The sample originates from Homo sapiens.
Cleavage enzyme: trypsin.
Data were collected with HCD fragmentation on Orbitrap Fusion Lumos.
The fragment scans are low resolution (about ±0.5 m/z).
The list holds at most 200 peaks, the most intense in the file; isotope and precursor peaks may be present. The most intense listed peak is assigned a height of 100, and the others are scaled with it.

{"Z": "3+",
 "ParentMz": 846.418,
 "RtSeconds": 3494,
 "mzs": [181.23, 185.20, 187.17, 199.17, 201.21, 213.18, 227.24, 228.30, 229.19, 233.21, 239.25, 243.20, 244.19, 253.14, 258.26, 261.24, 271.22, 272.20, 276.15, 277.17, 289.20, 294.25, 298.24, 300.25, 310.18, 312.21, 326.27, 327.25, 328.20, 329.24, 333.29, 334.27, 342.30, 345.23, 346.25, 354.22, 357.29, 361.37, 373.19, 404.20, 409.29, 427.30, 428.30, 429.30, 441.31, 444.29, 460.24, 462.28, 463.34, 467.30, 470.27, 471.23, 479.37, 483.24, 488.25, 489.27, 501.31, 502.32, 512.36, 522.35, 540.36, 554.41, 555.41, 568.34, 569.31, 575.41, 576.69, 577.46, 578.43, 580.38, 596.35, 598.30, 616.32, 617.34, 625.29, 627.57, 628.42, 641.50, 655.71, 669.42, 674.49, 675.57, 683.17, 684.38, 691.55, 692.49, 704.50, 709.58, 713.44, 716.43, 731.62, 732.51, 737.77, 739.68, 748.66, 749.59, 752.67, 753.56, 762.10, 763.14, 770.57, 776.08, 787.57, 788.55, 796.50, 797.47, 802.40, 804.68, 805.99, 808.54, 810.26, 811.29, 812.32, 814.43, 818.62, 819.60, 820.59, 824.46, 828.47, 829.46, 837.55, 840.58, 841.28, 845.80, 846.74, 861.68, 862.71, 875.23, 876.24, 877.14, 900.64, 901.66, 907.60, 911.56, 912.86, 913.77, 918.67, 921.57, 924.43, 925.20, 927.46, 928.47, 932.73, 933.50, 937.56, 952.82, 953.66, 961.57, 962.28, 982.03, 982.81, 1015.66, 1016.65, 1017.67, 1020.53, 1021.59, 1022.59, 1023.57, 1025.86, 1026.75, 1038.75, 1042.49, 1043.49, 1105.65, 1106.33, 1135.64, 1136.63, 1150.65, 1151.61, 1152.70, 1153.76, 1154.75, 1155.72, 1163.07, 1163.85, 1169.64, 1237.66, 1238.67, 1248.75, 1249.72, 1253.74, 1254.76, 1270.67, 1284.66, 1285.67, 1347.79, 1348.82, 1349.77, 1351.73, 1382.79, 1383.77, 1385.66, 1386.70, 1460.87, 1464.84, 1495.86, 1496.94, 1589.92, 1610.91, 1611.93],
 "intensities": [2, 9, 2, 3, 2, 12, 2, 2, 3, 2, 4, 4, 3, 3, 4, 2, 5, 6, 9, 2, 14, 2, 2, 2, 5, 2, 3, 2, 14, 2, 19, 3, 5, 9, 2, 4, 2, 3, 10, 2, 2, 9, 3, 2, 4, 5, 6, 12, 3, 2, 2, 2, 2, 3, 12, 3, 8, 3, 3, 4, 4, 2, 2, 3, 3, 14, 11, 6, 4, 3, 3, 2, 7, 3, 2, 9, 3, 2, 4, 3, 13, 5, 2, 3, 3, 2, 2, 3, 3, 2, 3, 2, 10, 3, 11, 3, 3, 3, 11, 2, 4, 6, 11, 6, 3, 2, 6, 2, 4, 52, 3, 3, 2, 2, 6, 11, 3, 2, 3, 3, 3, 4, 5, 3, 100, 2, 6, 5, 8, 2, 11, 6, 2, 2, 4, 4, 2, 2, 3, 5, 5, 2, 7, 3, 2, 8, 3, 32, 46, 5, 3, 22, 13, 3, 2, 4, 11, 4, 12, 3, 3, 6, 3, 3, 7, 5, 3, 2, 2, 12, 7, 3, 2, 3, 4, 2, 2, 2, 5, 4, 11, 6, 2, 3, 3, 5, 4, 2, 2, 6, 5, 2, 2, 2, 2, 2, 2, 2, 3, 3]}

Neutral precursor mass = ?
2536.232 Da, found by subtracting 1.00728 from the m/z and multiplying the difference by 3.

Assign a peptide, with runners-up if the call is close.
DPDC(cam)KPTIDLETHDIIVIEGEK
Confidence in the match: 99%

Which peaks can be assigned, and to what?
a2 = 185.20 | b2 = 213.18 | y2-18 = 258.26 | y2 = 276.15 | a3 = 300.25 | b3-18 = 310.18 | b3 = 328.20 | y3 = 333.29 | y4-18 = 444.29 | a4 = 460.24 | y4 = 462.28 | y4+i = 463.34 | b4 = 488.25 | b4+i = 489.27 | y5 = 575.41 | b5-18 = 598.30 | b5 = 616.32 | b5+i = 617.34 | y11^2 = 627.57 | y6 = 674.49 | y6+i = 675.57 | b6 = 713.44 | y19^3 = 737.77 | y13^2 = 748.66 | b13^2 = 762.10 | y20^3 = 776.08 | y7 = 787.57 | y7+i = 788.55 | y14^2 = 805.99 | y21^3 = 808.54 | b7 = 814.43 | b14^2 = 819.60 | prec-18^3 = 840.58 | y15^2 = 862.71 | b15^2 = 876.24 | y8 = 900.64 | y8+i = 901.66 | b8 = 927.46 | b8+i = 928.47 | b16^2 = 932.73 | y17^2 = 961.57 | b17^2 = 982.03 | y9 = 1015.66 | y9+i = 1016.65 | y18^2 = 1025.86 | b9 = 1042.49 | b9+i = 1043.49 | y19^2 = 1105.65 | y10 = 1152.70 | y10+i = 1153.76 | y11 = 1253.74 | y11+i = 1254.76 | b11 = 1284.66 | y12 = 1382.79 | y12+i = 1383.77 | b12 = 1385.66 | b12+i = 1386.70 | y13 = 1495.86 | y13+i = 1496.94 | y14 = 1610.91 | y14+i = 1611.93